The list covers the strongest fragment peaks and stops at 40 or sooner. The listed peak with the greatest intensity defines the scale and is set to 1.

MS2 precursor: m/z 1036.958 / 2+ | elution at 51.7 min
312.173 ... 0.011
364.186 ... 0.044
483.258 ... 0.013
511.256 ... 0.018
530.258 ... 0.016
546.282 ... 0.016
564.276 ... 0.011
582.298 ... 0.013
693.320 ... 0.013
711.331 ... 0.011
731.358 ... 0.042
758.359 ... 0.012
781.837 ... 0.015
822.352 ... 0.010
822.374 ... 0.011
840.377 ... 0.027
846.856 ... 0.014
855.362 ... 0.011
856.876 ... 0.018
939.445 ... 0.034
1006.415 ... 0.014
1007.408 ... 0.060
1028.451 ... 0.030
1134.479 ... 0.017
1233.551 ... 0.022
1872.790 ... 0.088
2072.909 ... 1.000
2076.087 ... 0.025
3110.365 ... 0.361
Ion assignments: y(2) at 312.173, y(4) at 546.282, y(6) at 731.358, y(8) at 1006.415, y(9) at 1134.479, y(10) at 1233.551, y(13)^2 at 781.837, y(14)^2 at 855.362, y(15) at 1872.790, b(3) at 364.186, b(4) at 511.256, b(5) at 582.298, b(6) at 711.331, b(7) at 840.377, b(8) at 939.445, y(14)-17^2 at 846.856, b(5)-18 at 564.276, b(6)-18 at 693.320, b(7)-18 at 822.374, a(4) at 483.258, p-17^2 at 1028.451, p at 2072.909
Match: TVYFAEEVQC[Carbamidomethyl]DGQSFHR
Estimated probability: 99%
Modified residues: carbamidomethylation on C10 | Formula: C90H129N25O30S | Bonds covered: 11 of 16 | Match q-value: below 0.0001 | Protein: Cysteine and glycine-rich protein 1 (LOC109048632, A0A8C1GNM3) | Location: 15-31 | Neutral mass: 2071.901 Da

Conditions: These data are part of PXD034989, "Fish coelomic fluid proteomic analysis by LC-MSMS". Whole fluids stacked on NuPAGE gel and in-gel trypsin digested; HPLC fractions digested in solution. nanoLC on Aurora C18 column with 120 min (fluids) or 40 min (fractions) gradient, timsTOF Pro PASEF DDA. The sample was digested using trypsin. Instrument: timsTOF Pro.